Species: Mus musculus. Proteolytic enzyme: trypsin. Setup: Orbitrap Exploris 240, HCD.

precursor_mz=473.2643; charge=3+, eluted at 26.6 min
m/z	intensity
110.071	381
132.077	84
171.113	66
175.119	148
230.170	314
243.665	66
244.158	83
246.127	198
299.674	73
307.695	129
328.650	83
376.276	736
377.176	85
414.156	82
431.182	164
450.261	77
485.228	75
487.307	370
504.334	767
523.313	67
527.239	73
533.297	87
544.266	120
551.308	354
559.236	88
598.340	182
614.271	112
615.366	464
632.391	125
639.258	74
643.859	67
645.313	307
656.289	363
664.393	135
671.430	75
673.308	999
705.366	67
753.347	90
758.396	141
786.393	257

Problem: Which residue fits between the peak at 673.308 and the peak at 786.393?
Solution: The step is 113.085; leucine or isoleucine (L/I) has residue mass 113.084 and matches it.

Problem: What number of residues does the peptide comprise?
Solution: 9 residues long.

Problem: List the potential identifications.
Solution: NC[+57.0215]RLELQQK[+229.1629] (almost certain)

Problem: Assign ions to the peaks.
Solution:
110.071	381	none
132.077	84	none
171.113	66	none
175.119	148	none
230.170	314	cleaved tag
243.665	66	none
244.158	83	y2-NH3^2+
246.127	198	none
299.674	73	none
307.695	129	none
328.650	83	none
376.276	736	y1
377.176	85	none
414.156	82	b3-NH3
431.182	164	b3
450.261	77	none
485.228	75	none
487.307	370	y2-NH3
504.334	767	y2
523.313	67	none
527.239	73	b4-NH3
533.297	87	none
544.266	120	b4
551.308	354	none
559.236	88	none
598.340	182	none
614.271	112	none
615.366	464	y3-NH3
632.391	125	y3
639.258	74	none
643.859	67	y8-NH3^2+
645.313	307	a5
656.289	363	none
664.393	135	none
671.430	75	none
673.308	999	b5
705.366	67	none
753.347	90	none
758.396	141	a6
786.393	257	b6